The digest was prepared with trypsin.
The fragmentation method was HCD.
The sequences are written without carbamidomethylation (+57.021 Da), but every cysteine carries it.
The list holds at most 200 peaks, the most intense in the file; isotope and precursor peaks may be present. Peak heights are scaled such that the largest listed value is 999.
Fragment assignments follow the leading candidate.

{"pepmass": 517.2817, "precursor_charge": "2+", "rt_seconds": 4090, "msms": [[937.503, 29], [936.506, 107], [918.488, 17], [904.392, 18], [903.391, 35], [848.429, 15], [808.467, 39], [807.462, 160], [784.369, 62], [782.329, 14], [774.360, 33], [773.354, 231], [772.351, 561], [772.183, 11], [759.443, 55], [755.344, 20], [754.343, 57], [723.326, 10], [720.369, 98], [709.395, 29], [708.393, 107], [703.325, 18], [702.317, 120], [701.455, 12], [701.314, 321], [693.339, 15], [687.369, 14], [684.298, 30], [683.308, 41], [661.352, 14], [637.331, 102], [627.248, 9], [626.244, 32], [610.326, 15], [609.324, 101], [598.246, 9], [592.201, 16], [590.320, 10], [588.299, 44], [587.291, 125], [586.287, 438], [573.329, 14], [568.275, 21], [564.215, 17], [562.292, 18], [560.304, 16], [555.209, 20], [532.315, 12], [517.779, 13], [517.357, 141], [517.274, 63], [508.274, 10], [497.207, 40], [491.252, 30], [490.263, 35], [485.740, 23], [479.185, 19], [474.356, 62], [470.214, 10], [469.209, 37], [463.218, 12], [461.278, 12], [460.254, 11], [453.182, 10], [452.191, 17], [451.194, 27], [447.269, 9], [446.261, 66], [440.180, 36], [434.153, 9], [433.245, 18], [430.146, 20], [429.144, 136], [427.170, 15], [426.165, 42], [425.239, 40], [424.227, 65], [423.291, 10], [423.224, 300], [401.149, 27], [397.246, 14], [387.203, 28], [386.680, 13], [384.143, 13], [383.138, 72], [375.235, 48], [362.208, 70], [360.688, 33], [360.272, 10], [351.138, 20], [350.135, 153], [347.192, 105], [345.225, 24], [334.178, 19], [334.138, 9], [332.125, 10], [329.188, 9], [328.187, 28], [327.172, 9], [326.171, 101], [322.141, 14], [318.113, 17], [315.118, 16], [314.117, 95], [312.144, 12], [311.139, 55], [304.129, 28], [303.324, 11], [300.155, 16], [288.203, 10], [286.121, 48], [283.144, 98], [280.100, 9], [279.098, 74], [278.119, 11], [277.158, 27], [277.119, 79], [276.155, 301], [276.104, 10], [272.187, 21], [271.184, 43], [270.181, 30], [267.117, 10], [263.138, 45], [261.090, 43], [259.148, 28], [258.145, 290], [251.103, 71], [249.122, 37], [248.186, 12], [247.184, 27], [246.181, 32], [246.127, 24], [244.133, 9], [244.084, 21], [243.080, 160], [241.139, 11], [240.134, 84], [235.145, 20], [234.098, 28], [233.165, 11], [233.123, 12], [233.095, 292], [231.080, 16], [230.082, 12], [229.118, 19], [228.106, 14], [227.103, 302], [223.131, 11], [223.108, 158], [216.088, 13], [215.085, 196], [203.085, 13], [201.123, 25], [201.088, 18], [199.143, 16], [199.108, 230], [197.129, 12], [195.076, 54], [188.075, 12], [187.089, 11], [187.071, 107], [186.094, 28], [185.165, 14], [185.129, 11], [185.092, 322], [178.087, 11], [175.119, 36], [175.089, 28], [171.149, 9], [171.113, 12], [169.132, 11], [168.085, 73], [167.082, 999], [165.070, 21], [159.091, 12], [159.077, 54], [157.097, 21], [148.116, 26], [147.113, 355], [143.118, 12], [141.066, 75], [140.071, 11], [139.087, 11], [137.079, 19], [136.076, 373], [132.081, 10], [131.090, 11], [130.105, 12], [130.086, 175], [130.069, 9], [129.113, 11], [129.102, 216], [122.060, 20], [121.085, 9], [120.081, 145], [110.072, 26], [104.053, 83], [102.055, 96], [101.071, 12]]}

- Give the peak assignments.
  y1 = 147.113, y2 = 276.155, y3 = 347.192, y4 = 446.261, y5 = 609.324, y6 = 708.393, y7 = 807.462, y8 = 936.506, b2 = 227.103, b3 = 326.171, b4 = 425.239, b6 = 687.369, y1-H2O = 129.102, y1-NH3 = 130.086, y2-H2O = 258.145, y8-H2O = 918.488, a2 = 199.108, a4 = 397.246, parent-H2O²⁺ = 508.274, int VAE = 300.155, int EVV = 328.187, int YVA = 334.178, int VVY = 362.208, int VYVA = 433.245, int VVYV = 461.278, int YVAE = 463.218, int EVVY = 491.252, imm(E) = 102.055, imm(Y) = 136.076, y1-NH3 iso1 = 131.090, imm(Y) iso1 = 137.079, y1 iso1 = 148.116, b2 iso1 = 228.106, y2-H2O iso1 = 259.148, y2 iso1 = 277.158, b3 iso1 = 327.172, int EVV iso1 = 329.188, y4 iso1 = 447.269, y5 iso1 = 610.326, y6 iso1 = 709.395, y7 iso1 = 808.467, y8 iso1 = 937.503

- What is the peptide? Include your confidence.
  PEVVYVAEK
Estimated confidence: confident, 99%